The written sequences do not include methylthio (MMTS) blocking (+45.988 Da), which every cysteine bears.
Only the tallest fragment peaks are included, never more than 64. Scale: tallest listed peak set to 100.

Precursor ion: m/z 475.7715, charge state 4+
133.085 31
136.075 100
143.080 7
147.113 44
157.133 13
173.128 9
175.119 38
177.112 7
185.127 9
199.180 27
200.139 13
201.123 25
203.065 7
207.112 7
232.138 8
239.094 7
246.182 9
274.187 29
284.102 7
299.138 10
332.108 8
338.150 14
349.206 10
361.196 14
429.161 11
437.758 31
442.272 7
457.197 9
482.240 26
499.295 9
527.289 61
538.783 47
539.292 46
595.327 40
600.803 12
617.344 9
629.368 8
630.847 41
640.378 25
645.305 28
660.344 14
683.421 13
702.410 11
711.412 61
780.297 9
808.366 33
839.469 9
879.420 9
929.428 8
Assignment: IRQELALSDEVTTIRR
Probability: 0.90
Mods: none
Calculated monoisotopic mass: 1899.0538 Da
Error: +1.6 ppm
Intensity explained: 37%
Bond coverage: 6 of 15
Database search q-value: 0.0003
Species: Saccharomyces cerevisiae
Observed mass: 1899.057 Da
Order not shown by the fragments: I1-E4, S8-D9, E10-R15
What each peak is:
m/z 175.119: y1
m/z 332.108: int(SDE)
m/z 437.758: y7(2+)
m/z 499.295: a4
m/z 527.289: b4
m/z 538.783: y9(2+)
m/z 595.327: y10(2+)
m/z 629.368: y5-17
m/z 630.847: y11(2+)
m/z 640.378: b5
m/z 683.421: a6
m/z 711.412: b6

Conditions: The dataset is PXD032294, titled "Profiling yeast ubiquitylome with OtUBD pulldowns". Sample: Saccharomyces cerevisiae. Sample details: material: whole cell lysate, affinity pulldown eluate; medium: YPD; time: mid-exponential phase. Digestion enzyme: trypsin. The instrument was Q Exactive.